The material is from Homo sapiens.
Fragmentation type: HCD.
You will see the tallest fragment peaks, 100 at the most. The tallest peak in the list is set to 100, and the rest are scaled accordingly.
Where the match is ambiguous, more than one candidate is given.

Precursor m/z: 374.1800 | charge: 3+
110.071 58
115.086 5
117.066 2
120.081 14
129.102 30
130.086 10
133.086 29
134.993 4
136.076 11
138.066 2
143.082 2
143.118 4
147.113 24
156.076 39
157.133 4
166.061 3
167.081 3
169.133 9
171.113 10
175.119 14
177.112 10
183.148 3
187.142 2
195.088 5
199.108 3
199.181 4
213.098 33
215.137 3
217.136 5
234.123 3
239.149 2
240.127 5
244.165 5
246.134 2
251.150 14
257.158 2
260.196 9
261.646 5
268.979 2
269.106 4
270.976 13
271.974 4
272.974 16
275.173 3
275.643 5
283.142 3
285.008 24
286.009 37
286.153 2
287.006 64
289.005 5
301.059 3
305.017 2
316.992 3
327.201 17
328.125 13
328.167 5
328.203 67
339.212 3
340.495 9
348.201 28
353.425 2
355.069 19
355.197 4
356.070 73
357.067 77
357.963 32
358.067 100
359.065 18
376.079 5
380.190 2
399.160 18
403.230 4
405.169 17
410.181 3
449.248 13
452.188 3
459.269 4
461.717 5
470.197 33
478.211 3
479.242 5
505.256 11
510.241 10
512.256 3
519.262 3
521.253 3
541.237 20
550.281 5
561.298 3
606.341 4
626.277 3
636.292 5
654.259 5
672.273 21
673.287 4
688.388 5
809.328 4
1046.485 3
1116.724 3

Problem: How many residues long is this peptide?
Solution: 11 residues in total.

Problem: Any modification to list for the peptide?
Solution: Negative.

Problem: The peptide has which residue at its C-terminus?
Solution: Histidine (H)

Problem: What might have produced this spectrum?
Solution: {"TPLHMAAADGH": 0.90}

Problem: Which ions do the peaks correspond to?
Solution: 156.08 -> y(1), 213.10 -> y(2), 328.13 -> y(3), 399.16 -> y(4), 470.20 -> y(5), 541.24 -> y(6), 672.27 -> y(7), 809.33 -> y(8), 405.17 -> y(8)^2+, 461.72 -> y(9)^2+, 510.24 -> y(10)^2+, 340.50 -> y(10)^3+, 199.11 -> b(2), 449.25 -> b(4), 138.07 -> y(1)-18, 195.09 -> y(2)-18, 452.19 -> y(5)-18, 654.26 -> y(7)-18, 171.11 -> a(2), 348.20 -> internal PLH, 479.24 -> internal PLHM, 550.28 -> internal PLHMA, 110.07 -> imm. H